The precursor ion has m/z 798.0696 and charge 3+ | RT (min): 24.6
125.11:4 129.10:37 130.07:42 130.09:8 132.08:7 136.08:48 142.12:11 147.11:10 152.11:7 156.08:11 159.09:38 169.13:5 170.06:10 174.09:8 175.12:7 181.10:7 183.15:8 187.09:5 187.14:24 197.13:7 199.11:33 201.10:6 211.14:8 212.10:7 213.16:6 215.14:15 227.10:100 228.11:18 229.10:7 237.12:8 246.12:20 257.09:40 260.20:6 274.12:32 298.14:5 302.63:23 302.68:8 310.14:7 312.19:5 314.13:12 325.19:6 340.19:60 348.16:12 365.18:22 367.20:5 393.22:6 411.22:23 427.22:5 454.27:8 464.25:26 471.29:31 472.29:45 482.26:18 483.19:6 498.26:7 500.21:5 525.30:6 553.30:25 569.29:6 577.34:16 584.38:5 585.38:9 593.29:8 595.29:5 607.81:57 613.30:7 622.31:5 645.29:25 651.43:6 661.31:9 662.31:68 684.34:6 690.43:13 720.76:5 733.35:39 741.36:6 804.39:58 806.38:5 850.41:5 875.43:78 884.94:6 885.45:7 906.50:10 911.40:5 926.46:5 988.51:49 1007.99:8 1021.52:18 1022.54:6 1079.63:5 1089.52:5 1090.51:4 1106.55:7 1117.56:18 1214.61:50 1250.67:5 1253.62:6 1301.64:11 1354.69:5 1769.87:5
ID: LTYYT(-h2o)PEYETKDTDILAAFR
Posterior probability: 0.35
Runners-up: nothing close
Precursor neutral mass: 2391.187 Da
Ions assigned: 136.08 immonium Y, 464.25 y4, 187.14 a2, 1021.52 y9, 577.34 y5, 215.14 b2, 690.43 y6, 906.50 y8, 1007.99 y17++, 885.45 y15++ 13C, 175.12 y1, 197.13 b2-H2O, 884.94 y15++, 393.22 y3, 926.46 y16++, 1089.52 y18++, 850.41 b7, 1250.67 y11

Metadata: Sample species: Brachypodium distachyon. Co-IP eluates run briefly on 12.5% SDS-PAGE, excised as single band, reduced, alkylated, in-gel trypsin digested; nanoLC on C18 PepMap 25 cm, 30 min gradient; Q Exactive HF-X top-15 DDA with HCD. Recorded for this sample: material: leaf; health: healthy; extract: co-immunoprecipitation eluate, in-gel trypsin digest. For digestion, trypsin was used. Fragmented by HCD.